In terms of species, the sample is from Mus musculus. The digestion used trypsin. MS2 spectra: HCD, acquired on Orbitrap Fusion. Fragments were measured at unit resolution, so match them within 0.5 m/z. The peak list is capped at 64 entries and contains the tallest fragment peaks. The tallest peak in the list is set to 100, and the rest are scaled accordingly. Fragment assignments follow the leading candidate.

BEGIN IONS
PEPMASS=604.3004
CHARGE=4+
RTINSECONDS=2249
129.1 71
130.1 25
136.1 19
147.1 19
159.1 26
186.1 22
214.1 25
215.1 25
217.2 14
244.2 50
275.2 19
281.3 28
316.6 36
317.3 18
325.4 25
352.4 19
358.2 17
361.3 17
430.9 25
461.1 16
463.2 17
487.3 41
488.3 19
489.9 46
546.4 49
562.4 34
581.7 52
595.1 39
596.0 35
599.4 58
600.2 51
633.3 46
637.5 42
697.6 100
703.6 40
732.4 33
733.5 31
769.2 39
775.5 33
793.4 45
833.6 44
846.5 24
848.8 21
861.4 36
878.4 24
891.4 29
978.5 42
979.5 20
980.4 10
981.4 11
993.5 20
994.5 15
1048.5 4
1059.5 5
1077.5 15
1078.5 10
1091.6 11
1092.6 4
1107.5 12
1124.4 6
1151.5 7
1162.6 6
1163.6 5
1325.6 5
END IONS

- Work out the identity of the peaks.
  147.1 y1, 275.2 y2, 463.2 y4, 793.4 y8, 461.1 y9^2+, 978.5 y10, 489.9 y10^2+, 1091.6 y11, 546.4 y11^2+, 1162.6 y12, 581.7 y12^2+, 703.6 y14^2+, 769.2 y15^2+, 833.6 y16^2+, 878.4 b8, 1124.4 b10, 129.1 y1-H2O, 633.3 b6-NH3, 732.4 b7-NH3, 861.4 b8-NH3, 1107.5 b10-NH3, 981.4 a9, 430.9 y13^3+ or b8-H2O^2+, 979.5 y10 13C, 1092.6 y11 13C, 1163.6 y12 13C

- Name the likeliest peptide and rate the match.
  QALHEAVEMDQAIGKAGAMTSQK, 99%